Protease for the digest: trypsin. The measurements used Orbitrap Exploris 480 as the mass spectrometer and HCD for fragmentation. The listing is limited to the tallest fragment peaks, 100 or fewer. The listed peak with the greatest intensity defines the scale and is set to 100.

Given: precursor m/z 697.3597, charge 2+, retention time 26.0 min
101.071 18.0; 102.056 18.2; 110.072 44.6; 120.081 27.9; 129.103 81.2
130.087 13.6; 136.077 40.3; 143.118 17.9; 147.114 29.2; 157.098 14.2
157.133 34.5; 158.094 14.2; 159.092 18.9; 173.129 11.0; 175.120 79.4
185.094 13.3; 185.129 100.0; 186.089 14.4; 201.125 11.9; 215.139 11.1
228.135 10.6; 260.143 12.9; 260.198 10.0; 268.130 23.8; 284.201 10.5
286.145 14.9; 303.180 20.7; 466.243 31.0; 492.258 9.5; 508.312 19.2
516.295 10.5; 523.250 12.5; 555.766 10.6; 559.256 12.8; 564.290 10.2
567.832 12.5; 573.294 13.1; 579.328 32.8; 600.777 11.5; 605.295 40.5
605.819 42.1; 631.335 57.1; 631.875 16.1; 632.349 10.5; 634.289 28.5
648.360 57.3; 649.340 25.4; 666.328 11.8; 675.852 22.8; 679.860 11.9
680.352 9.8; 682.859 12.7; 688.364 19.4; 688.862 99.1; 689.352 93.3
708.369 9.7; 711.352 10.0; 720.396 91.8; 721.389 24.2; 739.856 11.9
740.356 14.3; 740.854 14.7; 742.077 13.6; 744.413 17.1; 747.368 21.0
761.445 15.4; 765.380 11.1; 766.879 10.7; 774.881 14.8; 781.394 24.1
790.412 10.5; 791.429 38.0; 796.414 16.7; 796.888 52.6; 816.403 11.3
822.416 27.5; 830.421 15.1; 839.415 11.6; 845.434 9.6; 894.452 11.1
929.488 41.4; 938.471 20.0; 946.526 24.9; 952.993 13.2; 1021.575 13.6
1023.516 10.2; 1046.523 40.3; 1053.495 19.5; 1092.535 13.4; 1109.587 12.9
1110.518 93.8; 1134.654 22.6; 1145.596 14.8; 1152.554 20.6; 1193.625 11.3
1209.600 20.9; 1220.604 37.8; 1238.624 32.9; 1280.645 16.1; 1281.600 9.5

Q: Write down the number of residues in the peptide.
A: It has 13 residues.

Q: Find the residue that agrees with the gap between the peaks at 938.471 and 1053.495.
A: Gap of 115.024 observed, consistent with residue mass 115.027 for aspartate (D).

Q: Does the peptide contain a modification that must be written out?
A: Yes, specifically oxidation on M6.

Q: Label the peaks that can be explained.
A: 147.114 y(1) +K, 260.198 y(2) +L, 508.312 y(4) +FT, 720.396 y(6) +PD, 791.429 y(7) +A, 938.471 y(8) +M(+15.99), 1053.495 y(9) +D, 1110.518 y(10) +G, 555.766 y(10)++, 1209.600 y(11) +V, 605.295 y(11)++, 185.129 b(2) +IA, 284.201 b(3) +V, 129.103 y(1)-H2O, 130.087 y(1)-NH3, 1046.523 y(10)-CH4SO, 1145.596 y(11)-CH4SO, 573.294 y(11)-CH4SO++, 157.133 a(2), 228.135 internal AVG, 120.081 F immonium

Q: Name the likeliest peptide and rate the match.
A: IAVGDM(+15.99)APDFTLK
Estimated confidence: high, 99%
Lower-ranked matches: n/a

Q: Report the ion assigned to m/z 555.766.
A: m/z 555.766: y(10)++, the last 10 residues (GDMAPDFTLK), charge 2+.